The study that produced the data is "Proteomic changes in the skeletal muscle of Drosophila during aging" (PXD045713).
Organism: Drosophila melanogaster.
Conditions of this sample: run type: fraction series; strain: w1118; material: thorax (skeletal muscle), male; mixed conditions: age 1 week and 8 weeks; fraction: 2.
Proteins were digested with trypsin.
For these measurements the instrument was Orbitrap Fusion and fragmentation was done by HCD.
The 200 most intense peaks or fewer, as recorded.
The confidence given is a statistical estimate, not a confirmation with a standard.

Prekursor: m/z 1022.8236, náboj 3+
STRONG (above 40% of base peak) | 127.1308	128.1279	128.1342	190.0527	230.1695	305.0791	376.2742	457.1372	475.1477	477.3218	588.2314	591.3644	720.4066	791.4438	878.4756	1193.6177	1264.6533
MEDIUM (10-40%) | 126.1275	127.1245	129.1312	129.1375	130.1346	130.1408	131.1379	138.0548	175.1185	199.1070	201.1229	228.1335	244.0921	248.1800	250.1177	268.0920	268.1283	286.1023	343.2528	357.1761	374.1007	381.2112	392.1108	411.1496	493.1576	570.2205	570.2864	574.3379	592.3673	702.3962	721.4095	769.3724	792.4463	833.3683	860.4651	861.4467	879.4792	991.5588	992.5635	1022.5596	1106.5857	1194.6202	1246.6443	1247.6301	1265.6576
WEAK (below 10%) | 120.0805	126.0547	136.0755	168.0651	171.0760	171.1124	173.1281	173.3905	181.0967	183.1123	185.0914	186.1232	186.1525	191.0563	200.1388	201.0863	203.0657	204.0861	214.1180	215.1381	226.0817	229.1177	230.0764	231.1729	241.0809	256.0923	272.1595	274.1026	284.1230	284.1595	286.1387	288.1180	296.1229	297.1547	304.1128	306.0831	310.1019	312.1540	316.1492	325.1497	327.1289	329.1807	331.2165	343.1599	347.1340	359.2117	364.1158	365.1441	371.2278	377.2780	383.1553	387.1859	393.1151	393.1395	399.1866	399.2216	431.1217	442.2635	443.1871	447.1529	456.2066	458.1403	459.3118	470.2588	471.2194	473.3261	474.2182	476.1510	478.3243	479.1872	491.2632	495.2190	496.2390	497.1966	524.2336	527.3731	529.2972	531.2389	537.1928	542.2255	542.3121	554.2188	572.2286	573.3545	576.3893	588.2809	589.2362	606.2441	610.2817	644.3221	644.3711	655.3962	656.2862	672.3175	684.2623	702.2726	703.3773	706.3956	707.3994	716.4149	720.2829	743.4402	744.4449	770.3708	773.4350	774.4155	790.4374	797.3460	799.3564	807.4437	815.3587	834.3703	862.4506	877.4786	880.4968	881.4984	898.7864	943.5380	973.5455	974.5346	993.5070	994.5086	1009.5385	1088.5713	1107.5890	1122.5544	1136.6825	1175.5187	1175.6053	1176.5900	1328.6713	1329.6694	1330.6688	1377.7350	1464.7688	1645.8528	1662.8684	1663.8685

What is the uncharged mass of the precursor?
It is 3065.449 Da, since (m/z − 1.00728) × 3 gives that value.

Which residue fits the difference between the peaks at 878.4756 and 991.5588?
Delta = 113.0832; match: leucine or isoleucine (L/I) (residue mass 113.0841).

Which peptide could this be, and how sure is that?
- [+42.0106]-M[+15.9949]DSTLNIENVNDPTSIASDLSAENTK[+229.1629]	99%

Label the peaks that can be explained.
mz,ion
126.1275,reporter ion
127.1245,reporter ion
127.1308,reporter ion
128.1279,reporter ion
128.1342,reporter ion
129.1312,reporter ion
129.1375,reporter ion
130.1346,reporter ion
130.1408,reporter ion
131.1379,reporter ion
171.1124,int PT-CO
173.1281,int SI-CO
181.0967,int PT-H2O
183.1123,int SI-H2O
186.1232,int NV-CO
190.0527,b1
191.0563,b1 iso1
199.1070,int PT
200.1388,int LN-CO
201.0863,int AE
201.1229,int SI
203.0657,int DS
214.1180,int NV
215.1381,int TL
226.0817,int EN-H2O
228.1335,int LN
229.1177,int DL
230.0764,int ND
230.1695,whole tag
231.1729,whole tag iso1
241.0809,b2-CH4SO
244.0921,int EN
256.0923,int ASD-H2O
268.1283,int PTS-H2O
272.1595,int SIA
274.1026,int ASD
286.1023,int DST-H2O
286.1387,int PTS
288.1180,int SAE
304.1128,int DST
305.0791,b2
306.0831,b2 iso1
316.1492,int SDL
325.1497,int ENV-H2O
327.1289,int NDP
329.1807,int TLN
343.1599,int ENV
357.1761,int NIE
364.1158,a3
374.1007,b3-H2O
376.2742,y1
377.2780,y1 iso1
387.1859,int IASD
392.1108,b3
393.1151,b3 iso1
399.2216,int PTSI
442.2635,int TLNI
443.1871,int NVND
459.3118,y2-H2O
470.2588,int LNIE
471.2194,int NIEN
475.1477,b4-H2O
476.1510,b4-H2O iso1
477.3218,y2
478.3243,y2 iso1
493.1576,b4
573.3545,y3-H2O
574.3379,y3-NH3
588.2314,b5-H2O
589.2362,b5-H2O iso1
591.3644,y3
592.3673,y3 iso1
606.2441,b5
656.2862,b6-CH4SO
702.2726,b6-H2O
702.3962,y4-H2O
703.3773,y4-NH3
720.2829,b6
720.4066,y4
721.4095,y4 iso1
769.3724,b7-CH4SO
770.3708,b7-CH4SO iso1
773.4350,y5-H2O
774.4155,y5-NH3
791.4438,y5
792.4463,y5 iso1
815.3587,b7-H2O
833.3683,b7
834.3703,b7 iso1
860.4651,y6-H2O
861.4467,y6-NH3
862.4506,y6-NH3 iso1
878.4756,y6
879.4792,y6 iso1
973.5455,y7-H2O
974.5346,y7-NH3
991.5588,y7
992.5635,y7 iso1
1088.5713,y8-H2O
1106.5857,y8
1107.5890,y8 iso1
1175.5187,b10
1175.6053,y9-H2O
1176.5900,y9-NH3
1193.6177,y9
1194.6202,y9 iso1
1246.6443,y10-H2O
1247.6301,y10-NH3
1264.6533,y10
1265.6576,y10 iso1
1329.6694,y23-NH3^2+
1377.7350,y11
1464.7688,y12
1645.8528,y14-NH3
1662.8684,y14
1663.8685,y14 iso1

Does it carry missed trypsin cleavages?
Zero.